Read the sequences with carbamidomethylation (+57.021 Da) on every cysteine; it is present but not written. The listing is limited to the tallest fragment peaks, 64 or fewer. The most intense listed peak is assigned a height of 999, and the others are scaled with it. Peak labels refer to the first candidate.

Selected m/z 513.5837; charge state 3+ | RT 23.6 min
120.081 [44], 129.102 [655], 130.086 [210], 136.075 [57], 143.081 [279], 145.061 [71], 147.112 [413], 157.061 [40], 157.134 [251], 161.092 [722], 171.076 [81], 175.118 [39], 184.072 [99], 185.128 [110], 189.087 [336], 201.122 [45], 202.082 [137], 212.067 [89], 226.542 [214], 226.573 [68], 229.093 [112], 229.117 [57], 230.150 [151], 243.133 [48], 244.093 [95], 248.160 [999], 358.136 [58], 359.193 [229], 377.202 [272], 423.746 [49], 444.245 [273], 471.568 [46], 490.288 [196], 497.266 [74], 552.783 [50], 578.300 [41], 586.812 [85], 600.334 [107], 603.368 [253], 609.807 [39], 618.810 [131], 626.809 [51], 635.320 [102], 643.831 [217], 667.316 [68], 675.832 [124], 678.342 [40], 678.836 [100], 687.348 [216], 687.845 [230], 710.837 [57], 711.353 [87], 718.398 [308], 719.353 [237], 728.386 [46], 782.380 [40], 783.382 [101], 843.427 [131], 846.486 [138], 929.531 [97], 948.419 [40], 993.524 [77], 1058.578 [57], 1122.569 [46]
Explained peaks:
ion	m/z
y1	147.112
y2	248.160
y3	377.202
y4	490.288
y5	603.368
y6	718.398
y7	846.486
y7++	423.746
y8	993.524
y8++	497.266
y9	1122.569
y10++	618.810
y11++	675.832
y12++	719.353
b2	189.087
y1-H2O	129.102
y1-NH3	130.086
y2-H2O	230.150
y3-H2O	359.193
y8-CH4SO	929.531
y9-H2O++	552.783
y10-CH4SO++	586.812
y10-H2O++	609.807
y11-CH4SO++	643.831
y11-NH3++	667.316
y12-CH4SO++	687.348
y12-NH3++	710.837
b2-H2O	171.076
a2	161.092
internal SN-H2O	184.072
internal DL-CO	201.122
internal SN	202.082
internal NN	229.093
internal DL	229.117
internal LE	243.133
internal NE	244.093
internal NNE	358.136
y12-CH4SO++ isotope	687.845
Putative peptide: TSNNEM[+15.9949]KDLLETK
Reliability: 99%
Modifications: oxidation on M6 | Molecular formula: C62H107N17O26S | Error: -0.1 ppm | Bond coverage: 12 of 12 | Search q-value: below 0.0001 | Protein's organism: Fervidobacterium pennivorans | Observed mass: 1537.729 Da | Residues the ladder does not order: none

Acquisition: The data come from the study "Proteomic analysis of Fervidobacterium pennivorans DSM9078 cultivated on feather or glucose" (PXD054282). The origin of the sample is Fervidobacterium pennivorans DSM 9078. Recorded for this sample: strain: DSM 9078; genome: CP003260. Digestion was done with trypsin. MS used: Orbitrap Exploris 480.